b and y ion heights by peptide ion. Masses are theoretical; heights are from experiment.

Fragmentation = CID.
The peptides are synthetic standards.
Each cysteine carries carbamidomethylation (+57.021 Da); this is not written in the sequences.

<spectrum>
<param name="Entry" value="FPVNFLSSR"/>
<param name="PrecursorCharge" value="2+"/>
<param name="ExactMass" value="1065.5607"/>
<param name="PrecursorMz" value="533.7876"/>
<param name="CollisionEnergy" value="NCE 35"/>
<mzs>175.119 245.128 262.151 344.197 349.183 411.727 458.240 460.253 462.267 605.308 609.336 718.392 723.378 805.424 822.447 919.500</mzs>
<intensities>1 15 4 8 18 3 5 100 23 4 22 4 56 2 48 10</intensities>
<label>"y1" "b2" "y2" "b3" "y3" "y7 2+" "b4" "y8 2+" "y4" "b5" "y5" "b6" "y6" "b7" "y7" "y8"</label>
</spectrum>

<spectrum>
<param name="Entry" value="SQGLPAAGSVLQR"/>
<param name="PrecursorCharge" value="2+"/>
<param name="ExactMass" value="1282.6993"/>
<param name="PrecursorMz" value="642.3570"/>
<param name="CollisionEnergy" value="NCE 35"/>
<mzs>216.098 273.119 303.178 386.203 416.262 449.759 506.301 515.330 554.293 602.362 625.330 659.383 730.421 801.458 868.452 898.510 1068.616 1109.595</mzs>
<intensities>6 19 1 20 2 7 1 1 2 2 6 11 6 2 1 100 7 1</intensities>
<label>"b2" "b3" "y2" "b4" "y3" "y9 2+" "y10 2+" "y4" "b6" "y5" "b7" "y6" "y7" "y8" "b10" "y9" "y11" "b12"</label>
</spectrum>

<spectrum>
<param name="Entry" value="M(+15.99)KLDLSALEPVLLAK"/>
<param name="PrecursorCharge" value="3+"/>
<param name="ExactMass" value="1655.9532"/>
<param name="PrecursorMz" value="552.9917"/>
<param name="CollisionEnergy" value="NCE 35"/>
<mzs>218.150 320.723 331.234 385.245 388.205 389.222 441.787 444.318 444.747 477.305 509.268 520.821 543.386 607.328 617.333 640.439 663.871 704.365 720.413 755.931 769.482 775.402 882.566 888.486 1017.529</mzs>
<intensities>2 12 2 2 5 2 8 2 27 5 100 2 3 1 2 63 3 4 7 6 23 17 6 4 4</intensities>
<label>"y2" "y6 2+" "y3" "y7 2+" "b7 2+" "b3" "y8 2+" "y4" "b8 2+" "y9 2+" "b9 2+" "y10 2+" "y5" "b11 2+" "b5" "y6" "b12 2+" "b6" "b13 2+" "b14 2+" "y7" "b7" "y8" "b8" "b9"</label>
</spectrum>

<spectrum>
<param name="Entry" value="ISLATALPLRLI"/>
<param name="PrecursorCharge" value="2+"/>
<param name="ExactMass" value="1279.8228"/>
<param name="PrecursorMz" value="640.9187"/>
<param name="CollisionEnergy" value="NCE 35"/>
<mzs>245.186 314.207 385.245 401.287 486.292 514.371 518.829 540.861 557.329 575.371 584.377 611.424 670.413 724.508 795.545 880.550 896.593 967.630 1036.651 1080.714 1149.735</mzs>
<intensities>3 1 4 4 2 2 14 9 17 25 4 100 24 32 19 2 19 5 11 2 2</intensities>
<label>"y2" "b3" "b4" "y3" "b5" "y4" "b10 2+" "y10 2+" "b6" "b11 2+" "y11 2+" "y5" "b7" "y6" "y7" "b9" "y8" "y9" "b10" "y10" "b11"</label>
</spectrum>

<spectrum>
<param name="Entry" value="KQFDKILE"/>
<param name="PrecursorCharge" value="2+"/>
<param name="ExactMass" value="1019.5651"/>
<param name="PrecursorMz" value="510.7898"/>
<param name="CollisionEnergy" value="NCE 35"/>
<mzs>148.060 257.161 261.145 374.229 380.721 382.713 404.229 437.263 446.742 502.324 519.256 617.350 647.351 760.435 764.419 873.519 892.477</mzs>
<intensities>3 3 22 2 8 1 4 48 7 100 9 13 11 26 30 10 31</intensities>
<label>"y1" "b2" "y2" "y3" "b6 2+" "y6 2+" "b3" "b7 2+" "y7 2+" "y4" "b4" "y5" "b5" "b6" "y6" "b7" "y7"</label>
</spectrum>

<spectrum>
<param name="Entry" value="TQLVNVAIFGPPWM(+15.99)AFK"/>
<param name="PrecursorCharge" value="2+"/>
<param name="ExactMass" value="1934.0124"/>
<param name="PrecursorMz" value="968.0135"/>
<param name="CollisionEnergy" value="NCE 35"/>
<mzs>343.198 365.218 442.266 512.254 556.309 605.310 655.377 698.333 726.414 747.384 795.386 839.499 853.460 892.439 917.490 949.460 986.567 1043.588 1096.528 1209.613 1280.650 1379.718 1423.773 1493.761 1570.809 1592.829 1641.846 1788.914</mzs>
<intensities>2 4 5 2 2 1 12 5 13 1 2 31 5 100 4 94 25 53 54 20 30 5 1 12 4 2 4 7</intensities>
<label>"b3" "y3" "b4" "y4" "b5" "y10 2+" "b6" "y5" "b7" "y13 2+" "y6" "b8" "y15 2+" "y7" "y16 2+" "y8" "b9" "b10" "y9" "y10" "y11" "y12" "b13" "y13" "b14" "y14" "b15" "b16"</label>
</spectrum>

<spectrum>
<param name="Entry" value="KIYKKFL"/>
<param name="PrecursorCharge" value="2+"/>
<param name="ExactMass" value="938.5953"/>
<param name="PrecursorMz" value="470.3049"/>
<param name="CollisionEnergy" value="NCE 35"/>
<mzs>242.186 279.170 331.223 404.758 405.250 406.257 407.265 533.345 535.360 661.440 698.424 808.508 811.508</mzs>
<intensities>10 35 10 77 48 16 32 29 16 42 100 3 81</intensities>
<label>"b2" "y2" "b5 2+" "b6 2+" "b3" "y6 2+" "y3" "b4" "y4" "b5" "y5" "b6" "y6"</label>
</spectrum>

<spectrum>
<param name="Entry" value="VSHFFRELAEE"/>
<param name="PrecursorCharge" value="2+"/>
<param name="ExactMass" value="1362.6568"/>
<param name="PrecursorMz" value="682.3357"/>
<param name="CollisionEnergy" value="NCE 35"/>
<mzs>277.103 324.167 348.140 452.227 471.235 508.769 520.756 544.288 589.285 590.267 608.809 618.303 632.801 746.368 774.405 893.436 903.447 1016.531 1040.505 1087.568 1177.564 1216.611</mzs>
<intensities>3 6 3 4 6 15 1 28 52 29 100 10 17 9 5 27 5 23 27 21 2 4</intensities>
<label>"y2" "b3" "y3" "b7 2+" "b4" "b8 2+" "y8 2+" "b9 2+" "y9 2+" "y5" "b10 2+" "b5" "y10 2+" "y6" "b6" "y7" "b7" "b8" "y8" "b9" "y9" "b10"</label>
</spectrum>

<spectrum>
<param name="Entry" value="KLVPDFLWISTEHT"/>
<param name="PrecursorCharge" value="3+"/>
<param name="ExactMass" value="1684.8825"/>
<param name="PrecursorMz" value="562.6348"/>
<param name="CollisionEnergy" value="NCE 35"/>
<mzs>257.124 287.627 341.255 344.169 350.705 386.167 407.247 437.209 487.215 493.751 500.287 553.334 574.247 600.345 650.869 673.325 687.331 700.403 715.390 783.919 813.487 873.410 999.566 1112.650</mzs>
<intensities>3 2 37 16 1 10 10 41 29 4 77 2 100 25 18 8 50 20 6 23 43 21 36 2</intensities>
<label>"y2" "y5 2+" "b3" "y6 2+" "b6 2+" "y3" "b7 2+" "y7 2+" "y4" "y8 2+" "b8 2+" "b5" "y5" "b10 2+" "b11 2+" "y11 2+" "y6" "b6" "b12 2+" "b13 2+" "b7" "y7" "b8" "b9"</label>
</spectrum>